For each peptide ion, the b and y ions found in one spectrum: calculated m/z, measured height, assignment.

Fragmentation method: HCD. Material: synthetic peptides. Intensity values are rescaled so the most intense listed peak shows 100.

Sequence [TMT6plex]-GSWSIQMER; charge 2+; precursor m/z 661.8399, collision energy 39
175.119 100 y1
287.192 11 b1
304.162 6 y2
374.224 16 b2
435.202 5 y3
560.303 20 b3
563.261 10 y4
647.335 70 b4
676.345 5 y5
760.419 35 b5
763.377 9 y6
888.478 36 b6
949.456 7 y7
1019.518 7 b7
1036.488 8 y8

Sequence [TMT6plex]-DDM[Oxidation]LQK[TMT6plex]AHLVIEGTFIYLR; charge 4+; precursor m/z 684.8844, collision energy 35
175.119 21 y1
288.203 4 y2
345.197 7 b1
451.266 27 y3
460.224 13 b2
471.924 100 b8^3
509.618 47 b9^3
542.641 47 b10^3
564.350 16 y4
580.336 7 b11^3
603.334 28 b6^2
607.260 11 b3
623.350 7 b12^3
638.852 67 b7^2
642.357 4 b13^3
707.382 31 b8^2
711.419 15 y5
720.344 6 b4
763.924 9 b9^2
812.466 8 y6
813.458 9 b10^2
869.488 45 y7
998.531 51 y8
1111.615 45 y9
1210.683 27 y10
1323.767 4 y11

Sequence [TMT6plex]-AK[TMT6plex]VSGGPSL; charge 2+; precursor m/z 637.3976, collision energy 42
132.102 3 y1
219.134 16 y2
301.207 32 b1
316.187 29 y3
373.208 5 y4
422.786 42 b4^2
430.230 2 y5
451.297 48 b5^2
479.808 100 b6^2
517.262 2 y6
528.334 10 b7^2
571.850 26 b8^2
658.465 21 b2
757.534 8 b3
844.566 6 b4
901.587 9 b5
958.609 17 b6
973.588 6 y8

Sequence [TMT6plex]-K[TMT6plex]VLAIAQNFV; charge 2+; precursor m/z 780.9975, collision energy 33
265.155 8 y2
379.198 3 y3
492.355 39 b5^2
507.256 2 y4
527.873 41 b6^2
578.293 1 y5
587.428 7 b1
591.902 70 b7^2
648.924 100 b8^2
686.497 5 b2
722.458 27 b9^2
799.581 8 b3
870.618 17 b4
983.702 18 b5
1054.739 14 b6
1182.797 8 b7
1296.840 4 b8

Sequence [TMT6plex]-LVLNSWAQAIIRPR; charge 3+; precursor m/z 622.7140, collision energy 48
175.119 30 y1
271.182 3 y4^2
272.172 38 y2
327.724 2 y5^2
343.254 85 b1
363.243 3 y6^2
427.272 4 y7^2
428.273 4 y3
442.323 100 b2
462.791 3 y8^2
541.357 7 y4
555.407 64 b3
654.441 7 y5
669.450 59 b4
725.478 9 y6
756.482 36 b5
853.537 4 y7
924.574 7 y8
942.561 2 b6
1013.598 2 b7

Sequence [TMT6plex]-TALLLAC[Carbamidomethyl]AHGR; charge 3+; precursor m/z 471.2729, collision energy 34
175.119 7 y1
185.103 7 y3^2
220.622 4 y4^2
232.140 13 y2
300.637 19 y5^2
331.218 3 b1
336.156 17 y6^2
369.199 23 y3
392.698 7 y7^2
402.255 31 b2
440.236 33 y4
449.240 1 y8^2
515.339 100 b3
600.267 51 y5
628.423 100 b4
671.304 61 y6
741.507 18 b5
784.388 17 y7
812.544 7 b6
897.472 2 y8

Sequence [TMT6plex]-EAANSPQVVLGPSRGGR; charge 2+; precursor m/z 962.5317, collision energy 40
175.119 27 y1
232.140 3 y2
289.162 19 y3
359.213 100 b1
430.250 70 b2
501.287 61 b3
611.854 10 y12^2
615.330 78 b4
686.369 11 y7
702.362 67 b5
747.910 3 y15^2
783.429 22 y16^2
799.453 10 y8
818.454 5 b14^2
875.476 11 b16^2
898.522 10 y9
927.473 38 b7
1026.542 34 b8
1125.610 30 b9
1222.702 17 y12
1238.694 12 b10
1309.734 7 y13
1423.776 4 y14
1565.851 5 y16
1749.944 12 b16